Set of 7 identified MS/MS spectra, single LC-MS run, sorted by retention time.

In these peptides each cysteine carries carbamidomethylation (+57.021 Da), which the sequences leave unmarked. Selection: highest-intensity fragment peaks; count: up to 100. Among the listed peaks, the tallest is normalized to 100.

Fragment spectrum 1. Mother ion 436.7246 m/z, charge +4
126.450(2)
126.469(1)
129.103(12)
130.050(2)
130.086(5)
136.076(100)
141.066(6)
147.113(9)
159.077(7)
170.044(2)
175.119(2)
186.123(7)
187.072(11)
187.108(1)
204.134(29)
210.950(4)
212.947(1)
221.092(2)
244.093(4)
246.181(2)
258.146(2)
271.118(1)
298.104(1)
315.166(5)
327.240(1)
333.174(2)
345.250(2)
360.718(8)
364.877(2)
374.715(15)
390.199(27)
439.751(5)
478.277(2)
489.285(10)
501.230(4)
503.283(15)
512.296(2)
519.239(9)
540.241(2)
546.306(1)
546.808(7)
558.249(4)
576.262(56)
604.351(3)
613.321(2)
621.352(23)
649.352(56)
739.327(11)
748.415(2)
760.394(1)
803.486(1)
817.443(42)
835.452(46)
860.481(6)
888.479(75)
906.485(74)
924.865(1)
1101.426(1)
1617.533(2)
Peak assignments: 147.11 -> y1 +K, 204.13 -> y2 +G, 333.17 -> y3 +E, 390.20 -> y4 +G, 519.24 -> y5 +E, 576.26 -> y6 +G, 739.33 -> y7 +Y, 512.30 -> b5, 649.35 -> b6 +H, 748.42 -> b7 +V, 374.72 -> b7^2, 835.45 -> b8 +S, 906.49 -> b9 +A, 503.28 -> b10^2 +V, 613.32 -> b12^2 +YG, 129.10 -> y1-H2O, 130.09 -> y1-NH3, 186.12 -> y2-H2O, 187.11 -> y2-NH3, 315.17 -> y3-H2O, 501.23 -> y5-H2O, 558.25 -> y6-H2O, 817.44 -> b8-H2O, 888.48 -> b9-H2O, 141.07 -> int(SA-H2O), 159.08 -> int(SA), 187.07 -> int(GE), 221.09 -> int(YG), 244.09 -> int(GEG), 258.15 -> int(VSA), 136.08 -> imm Y
Candidates, best first: {"IRGQGHVSAVYGEGEGK": "99%"}
Mods: none
Bonds covered: 12 of 16
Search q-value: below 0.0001
Protein: glutamate-5-semialdehyde dehydrogenase (SMACR_08386, A0A8S8ZL34)
Residues: 420-436

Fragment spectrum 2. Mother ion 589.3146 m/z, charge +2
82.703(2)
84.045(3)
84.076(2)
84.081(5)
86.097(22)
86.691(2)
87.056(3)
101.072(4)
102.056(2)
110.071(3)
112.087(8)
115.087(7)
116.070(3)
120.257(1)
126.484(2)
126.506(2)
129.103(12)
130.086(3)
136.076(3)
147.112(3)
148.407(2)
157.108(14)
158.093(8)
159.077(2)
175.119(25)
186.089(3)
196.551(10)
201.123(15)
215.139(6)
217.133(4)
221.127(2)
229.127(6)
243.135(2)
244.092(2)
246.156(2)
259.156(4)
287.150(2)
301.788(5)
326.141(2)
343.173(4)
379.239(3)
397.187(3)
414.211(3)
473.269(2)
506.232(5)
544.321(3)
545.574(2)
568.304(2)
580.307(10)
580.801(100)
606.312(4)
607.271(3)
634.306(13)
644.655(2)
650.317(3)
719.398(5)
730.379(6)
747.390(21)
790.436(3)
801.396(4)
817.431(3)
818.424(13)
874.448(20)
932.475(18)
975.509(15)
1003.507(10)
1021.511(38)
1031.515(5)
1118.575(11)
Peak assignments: 175.12 -> y1 +R, 246.16 -> y2 +A, 544.32 -> y5 +IAN, 817.43 -> y7 +SW, 874.45 -> y8 +G, 1021.51 -> y9 +F, 634.31 -> b5, 747.39 -> b6 +I, 818.42 -> b7 +A, 932.48 -> b8 +N, 1003.51 -> b9 +A, 157.11 -> y1-H2O, 158.09 -> y1-NH3, 229.13 -> y2-NH3, 343.17 -> y3-NH3, 414.21 -> y4-NH3, 287.15 -> b2-NH3, 730.38 -> b6-NH3, 801.40 -> b7-NH3, 606.31 -> a5, 719.40 -> a6, 790.44 -> a7, 975.51 -> a9, 580.31 -> parent-H2O^2, 580.80 -> parent-NH3^2, 86.10 -> imm L/I, 87.06 -> imm N, 112.09 -> imm R-NH3
Candidates, best first: {"RFGSWIANAR": "99%"}
Mods: none
Bonds covered: 8 of 9
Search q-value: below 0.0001
Protein: Isoleucine--tRNA ligase, cytoplasmic (SMACR_07812, A0A8S8ZH26)
Residues: 440-449

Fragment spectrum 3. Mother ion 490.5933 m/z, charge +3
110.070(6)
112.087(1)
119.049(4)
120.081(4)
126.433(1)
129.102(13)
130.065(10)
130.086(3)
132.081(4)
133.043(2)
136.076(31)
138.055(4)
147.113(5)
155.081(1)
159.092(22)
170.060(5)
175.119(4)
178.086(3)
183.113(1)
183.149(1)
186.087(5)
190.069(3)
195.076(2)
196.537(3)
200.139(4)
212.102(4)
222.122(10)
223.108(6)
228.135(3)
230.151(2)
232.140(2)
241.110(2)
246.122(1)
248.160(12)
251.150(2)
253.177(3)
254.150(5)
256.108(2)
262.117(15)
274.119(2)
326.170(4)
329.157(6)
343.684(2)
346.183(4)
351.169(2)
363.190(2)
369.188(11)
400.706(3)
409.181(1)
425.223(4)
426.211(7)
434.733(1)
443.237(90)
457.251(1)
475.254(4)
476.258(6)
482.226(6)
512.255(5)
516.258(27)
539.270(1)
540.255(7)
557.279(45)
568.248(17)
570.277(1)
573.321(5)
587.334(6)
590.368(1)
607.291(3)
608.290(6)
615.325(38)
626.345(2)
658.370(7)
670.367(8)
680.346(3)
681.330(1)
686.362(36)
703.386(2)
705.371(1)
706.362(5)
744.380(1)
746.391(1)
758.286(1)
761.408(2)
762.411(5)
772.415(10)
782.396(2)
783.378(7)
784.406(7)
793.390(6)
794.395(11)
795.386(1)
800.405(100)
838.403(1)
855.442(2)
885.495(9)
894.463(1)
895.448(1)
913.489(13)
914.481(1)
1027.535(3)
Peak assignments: 175.12 -> y1 +R, 232.14 -> y2 +G, 346.18 -> y3 +N, 443.24 -> y4 +P, 222.12 -> y4^2, 557.28 -> y5 +N, 670.37 -> y6 +I, 784.41 -> y7 +N, 855.44 -> y8 +A, 369.19 -> b3 +RPD, 516.26 -> b4 +F, 615.33 -> b5 +V, 686.36 -> b6 +A, 343.68 -> b6^2, 800.41 -> b7 +N, 400.71 -> b7^2, 913.49 -> b8 +I, 457.25 -> b8^2, 1027.54 -> b9 +N, 329.16 -> y3-NH3, 425.22 -> y4-H2O, 426.21 -> y4-NH3, 540.26 -> y5-NH3, 782.40 -> b7-H2O, 783.38 -> b7-NH3, 587.33 -> a5, 658.37 -> a6, 772.42 -> a7, 885.50 -> a8, 186.09 -> int(AN), 200.14 -> int(NI-CO), 212.10 -> int(NP), 228.14 -> int(NI), 112.09 -> imm R-NH3, 120.08 -> imm F
Candidates, best first: {"RPDFVANINPNGR": "99%"}
Mods: none
Bonds covered: 10 of 12
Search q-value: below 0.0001
Protein: Glutathione S-transferase (SMACR_09020, A0A8S9A3J5)
Residues: 47-59

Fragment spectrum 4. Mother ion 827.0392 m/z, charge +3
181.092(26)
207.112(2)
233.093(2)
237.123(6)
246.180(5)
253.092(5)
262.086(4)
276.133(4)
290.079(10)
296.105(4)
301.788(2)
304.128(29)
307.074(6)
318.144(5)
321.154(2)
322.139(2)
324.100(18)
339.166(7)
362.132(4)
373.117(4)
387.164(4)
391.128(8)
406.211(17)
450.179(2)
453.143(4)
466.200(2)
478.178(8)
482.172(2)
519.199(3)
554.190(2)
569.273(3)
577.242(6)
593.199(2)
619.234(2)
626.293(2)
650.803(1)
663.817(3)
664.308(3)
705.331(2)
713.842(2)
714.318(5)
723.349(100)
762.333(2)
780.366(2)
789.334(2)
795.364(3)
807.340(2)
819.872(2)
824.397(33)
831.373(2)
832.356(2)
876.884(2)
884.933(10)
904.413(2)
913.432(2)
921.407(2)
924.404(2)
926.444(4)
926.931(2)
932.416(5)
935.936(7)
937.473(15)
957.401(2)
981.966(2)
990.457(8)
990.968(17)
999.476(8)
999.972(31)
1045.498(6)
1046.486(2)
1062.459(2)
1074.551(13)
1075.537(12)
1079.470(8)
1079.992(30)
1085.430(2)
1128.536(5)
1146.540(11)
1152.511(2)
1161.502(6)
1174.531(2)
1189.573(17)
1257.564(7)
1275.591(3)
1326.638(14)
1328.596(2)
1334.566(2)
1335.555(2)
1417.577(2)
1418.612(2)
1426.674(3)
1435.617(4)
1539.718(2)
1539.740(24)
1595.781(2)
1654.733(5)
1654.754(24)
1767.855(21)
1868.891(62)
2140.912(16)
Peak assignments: 246.18 -> y2 +VK, 406.21 -> y3 +C, 569.27 -> y4 +Y, 626.29 -> y5 +G, 723.35 -> y6 +P, 824.40 -> y7 +T, 937.47 -> y8 +L, 1074.55 -> y9 +H, 1189.57 -> y10 +D, 1326.64 -> y11 +H, 663.82 -> y11^2, 1539.74 -> y13 +NV, 1654.75 -> y14 +D, 1767.86 -> y15 +I, 1868.89 -> y16 +T, 999.48 -> y17^2 +E, 1079.47 -> y18^2 +C, 322.14 -> b3 +GTY, 482.17 -> b4 +C, 926.44 -> y16-NH3^2, 990.46 -> y17-H2O^2, 990.97 -> y17-NH3^2, 2140.91 -> y18-NH3, 1152.51 -> y19-NH3^2, 304.13 -> b3-H2O, 593.20 -> b5-H2O, 807.34 -> b7-H2O, 253.09 -> int(HD), 262.09 -> int(CE-CO), 290.08 -> int(CE), 296.11 -> int(YC-CO), 318.14 -> int(PGY), 324.10 -> int(YC), 373.12 -> int(CET-H2O), 391.13 -> int(CET), 453.14 -> int(YCE), 478.18 -> int(PGYC), 554.19 -> int(TYCE), 577.24 -> int(PGYCV)
Candidates, best first: {"GTYCETIDNVHDHLTPGYCVK": "99%"}
Mods: only the fixed ones
Bonds covered: 16 of 20
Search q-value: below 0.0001
Protein: Uncharacterized protein (SMACR_08998, A0A8S9A0Z3)
Residues: 49-69

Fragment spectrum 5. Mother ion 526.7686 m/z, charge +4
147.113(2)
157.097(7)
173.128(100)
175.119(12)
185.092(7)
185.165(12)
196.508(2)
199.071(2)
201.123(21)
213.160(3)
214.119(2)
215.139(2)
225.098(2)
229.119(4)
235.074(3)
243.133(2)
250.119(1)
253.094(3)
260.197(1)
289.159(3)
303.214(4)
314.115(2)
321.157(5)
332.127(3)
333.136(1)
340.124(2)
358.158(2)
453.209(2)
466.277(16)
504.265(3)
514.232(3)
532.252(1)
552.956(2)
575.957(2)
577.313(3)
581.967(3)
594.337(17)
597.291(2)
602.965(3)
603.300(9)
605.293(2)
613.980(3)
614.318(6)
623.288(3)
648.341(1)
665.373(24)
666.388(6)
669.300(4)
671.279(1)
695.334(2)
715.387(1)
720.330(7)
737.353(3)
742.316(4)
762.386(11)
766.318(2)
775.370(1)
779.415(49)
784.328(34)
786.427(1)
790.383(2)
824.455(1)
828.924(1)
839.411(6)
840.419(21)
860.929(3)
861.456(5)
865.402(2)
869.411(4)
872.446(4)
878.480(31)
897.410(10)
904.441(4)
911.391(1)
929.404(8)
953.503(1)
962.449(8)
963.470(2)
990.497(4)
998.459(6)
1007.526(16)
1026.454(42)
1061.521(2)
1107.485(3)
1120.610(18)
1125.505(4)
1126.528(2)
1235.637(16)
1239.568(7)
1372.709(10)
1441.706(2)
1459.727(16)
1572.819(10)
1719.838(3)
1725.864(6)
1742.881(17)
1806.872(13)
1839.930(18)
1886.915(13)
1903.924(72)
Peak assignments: 175.12 -> y1 +R, 303.21 -> y2 +K, 466.28 -> y3 +Y, 594.34 -> y4 +Q, 665.37 -> y5 +A, 779.42 -> y6 +N, 878.48 -> y7 +V, 1007.53 -> y8 +E, 504.27 -> y8^2, 1120.61 -> y9 +L, 1235.64 -> y10 +D, 1372.71 -> y11 +H, 1459.73 -> y12 +S, 1572.82 -> y13 +L, 1719.84 -> y14 +M[+15.9949], 1806.87 -> y15 +S, 602.97 -> y15^3, 1903.92 -> y16 +P, 201.12 -> b2 +SL, 869.41 -> b8, 577.31 -> y4-NH3, 289.16 -> y4-NH3^2, 648.34 -> y5-NH3, 762.39 -> y6-NH3, 861.46 -> y7-NH3, 990.50 -> y8-NH3, 1441.71 -> y12-H2O, 1742.88 -> y15-CH4SO, 1839.93 -> y16-CH4SO, 1886.92 -> y16-NH3, 514.23 -> b5-H2O, 173.13 -> a2, 157.10 -> int(PS-CO), 185.09 -> int(PS), 214.12 -> int(VN), 215.14 -> int(LE-CO), 225.10 -> int(SH), 229.12 -> int(DL), 235.07 -> int(SM[+15.9949]), 243.13 -> int(LE), 253.09 -> int(HD), 314.12 -> int(PSM[+15.9949]-H2O), 332.13 -> int(PSM[+15.9949]), 340.12 -> int(SHD), 358.16 -> int(DLE), 453.21 -> int(LSHD), 669.30 -> int(PSM[+15.9949]LSH)
Candidates, best first: {"SLPSM[+15.9949]LSHDLEVNAQYKR": "99%"}
Mods: oxidation on M5
Bonds covered: 16 of 17
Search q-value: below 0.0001
Protein: Rieske domain-containing protein (SMACR_07575, A0A8S8ZZE5)
Residues: 522-539

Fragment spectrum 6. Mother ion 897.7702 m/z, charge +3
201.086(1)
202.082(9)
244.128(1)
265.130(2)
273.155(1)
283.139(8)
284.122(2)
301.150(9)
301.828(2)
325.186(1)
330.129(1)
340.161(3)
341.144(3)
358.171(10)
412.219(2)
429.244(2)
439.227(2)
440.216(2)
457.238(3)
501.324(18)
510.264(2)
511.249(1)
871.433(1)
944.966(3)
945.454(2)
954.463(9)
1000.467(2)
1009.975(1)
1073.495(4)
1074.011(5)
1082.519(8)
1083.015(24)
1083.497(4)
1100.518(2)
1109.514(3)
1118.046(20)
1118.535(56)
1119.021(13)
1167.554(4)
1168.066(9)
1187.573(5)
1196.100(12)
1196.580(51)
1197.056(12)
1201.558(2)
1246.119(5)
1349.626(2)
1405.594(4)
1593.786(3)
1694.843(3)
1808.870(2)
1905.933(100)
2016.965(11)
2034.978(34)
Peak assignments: 501.32 -> y4, 1593.79 -> y15, 1694.84 -> y16 +T, 1808.87 -> y17 +N, 1905.93 -> y18 +P, 2034.98 -> y19 +E, 1082.52 -> y20^2 +E, 1118.05 -> y21^2 +A, 1167.55 -> y22^2 +V, 202.08 -> b2 +NS, 301.15 -> b3 +V, 358.17 -> b4 +G, 457.24 -> b5 +V, 871.43 -> y8-NH3, 1000.47 -> y9-NH3, 1349.63 -> y12-NH3, 944.97 -> y18-NH3^2, 2016.97 -> y19-H2O, 1074.01 -> y20-NH3^2, 1109.51 -> y21-NH3^2, 1187.57 -> y23-NH3^2, 283.14 -> b3-H2O, 284.12 -> b3-NH3, 340.16 -> b4-H2O, 341.14 -> b4-NH3, 439.23 -> b5-H2O, 440.22 -> b5-NH3, 510.26 -> b6-H2O, 511.25 -> b6-NH3, 273.16 -> a3, 429.24 -> a5, 201.09 -> int(AE), 244.13 -> int(SVG), 330.13 -> int(AEE), 1168.07 -> y22^2+i
Candidates, best first: {"NSVGVAEEPNTGGIYSVENSADGIRR": "90%"}
Mods: none
Bonds covered: 11 of 25
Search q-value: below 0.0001
Protein: Pyrroloquinoline quinone-dependent pyranose dehydrogenase beta-propeller domain-containing protein (SMACR_00649, A0A8S8ZSQ1)
Residues: 228-253

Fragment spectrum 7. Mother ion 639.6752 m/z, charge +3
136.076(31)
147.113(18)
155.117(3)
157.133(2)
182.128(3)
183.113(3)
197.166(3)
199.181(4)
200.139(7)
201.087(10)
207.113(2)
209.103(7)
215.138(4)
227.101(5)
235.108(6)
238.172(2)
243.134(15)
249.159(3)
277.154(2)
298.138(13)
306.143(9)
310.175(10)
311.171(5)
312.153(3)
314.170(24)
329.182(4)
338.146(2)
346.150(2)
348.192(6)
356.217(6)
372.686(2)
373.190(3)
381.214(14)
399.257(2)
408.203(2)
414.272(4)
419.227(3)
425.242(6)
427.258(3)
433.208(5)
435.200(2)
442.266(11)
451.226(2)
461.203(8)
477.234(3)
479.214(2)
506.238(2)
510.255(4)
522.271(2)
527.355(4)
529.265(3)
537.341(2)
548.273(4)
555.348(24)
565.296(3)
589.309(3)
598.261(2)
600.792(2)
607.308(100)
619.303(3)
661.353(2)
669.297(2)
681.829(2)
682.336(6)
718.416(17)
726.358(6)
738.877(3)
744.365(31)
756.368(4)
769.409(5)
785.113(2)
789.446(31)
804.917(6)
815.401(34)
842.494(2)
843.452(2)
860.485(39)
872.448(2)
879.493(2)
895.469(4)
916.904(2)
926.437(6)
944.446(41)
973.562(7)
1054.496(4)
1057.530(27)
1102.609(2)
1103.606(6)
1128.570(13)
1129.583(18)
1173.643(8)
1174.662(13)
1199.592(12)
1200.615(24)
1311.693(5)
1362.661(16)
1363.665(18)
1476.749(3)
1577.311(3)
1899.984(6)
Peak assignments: 147.11 -> y1 +K, 310.18 -> y2 +Y, 381.21 -> y3 +A, 510.26 -> y4 +E, 607.31 -> y5 +P, 744.37 -> y6 +H, 372.69 -> y6^2, 815.40 -> y7 +A, 408.20 -> y7^2, 944.45 -> y8 +E, 1057.53 -> y9 +L, 529.27 -> y9^2, 1128.57 -> y10 +A, 1199.59 -> y11 +A, 1362.66 -> y12 +Y, 681.83 -> y12^2, 200.14 -> b2 +KA, 329.18 -> b3 +E, 442.27 -> b4 +L, 555.35 -> b5 +I, 718.42 -> b6 +Y, 789.45 -> b7 +A, 860.49 -> b8 +A, 973.56 -> b9 +L, 1102.61 -> b10 +E, 1173.64 -> b11 +A, 726.36 -> y6-H2O, 926.44 -> y8-H2O, 182.13 -> b2-H2O, 183.11 -> b2-NH3, 311.17 -> b3-H2O, 312.15 -> b3-NH3, 425.24 -> b4-NH3, 537.34 -> b5-H2O, 843.45 -> b8-NH3, 414.27 -> a4, 527.36 -> a5, 201.09 -> int(AE), 207.11 -> int(YA-CO), 209.10 -> int(AH), 215.14 -> int(EL-CO), 227.10 -> int(PE), 235.11 -> int(YA), 243.13 -> int(EL), 249.16 -> int(IY-CO), 277.15 -> int(IY), 298.14 -> int(PEA), 306.14 -> int(YAA), 314.17 -> int(AEL), 338.15 -> int(EAH), 348.19 -> int(IYA), 356.22 -> int(ELI), 419.23 -> int(IYAA), 435.20 -> int(EAHP), 451.23 -> int(LEAH), 461.20 -> int(PEAY), 136.08 -> imm Y, 1129.58 -> y10+i, 1363.67 -> y12+i
Candidates, best first: {"KAELIYAALEAHPEAYK": "99%"}
Mods: none
Bonds covered: 15 of 16
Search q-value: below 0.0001
Protein: phosphoserine transaminase (SMACR_04494, A0A8S9A163)
Residues: 338-354

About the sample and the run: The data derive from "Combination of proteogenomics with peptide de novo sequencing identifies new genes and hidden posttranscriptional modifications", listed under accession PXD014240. The sample was taken from Sordaria macrospora. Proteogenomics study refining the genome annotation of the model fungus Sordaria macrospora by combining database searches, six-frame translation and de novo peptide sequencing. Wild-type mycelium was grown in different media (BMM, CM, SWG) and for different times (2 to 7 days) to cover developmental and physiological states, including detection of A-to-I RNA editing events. Experimental condition: strain: R19027 (wild type); genotype: wild type; genome: PRJNA391581; material: mycelium; time: 7 days; medium: BMM liquid medium; method: trypsin digestion, pH 8. The protease here was trypsin.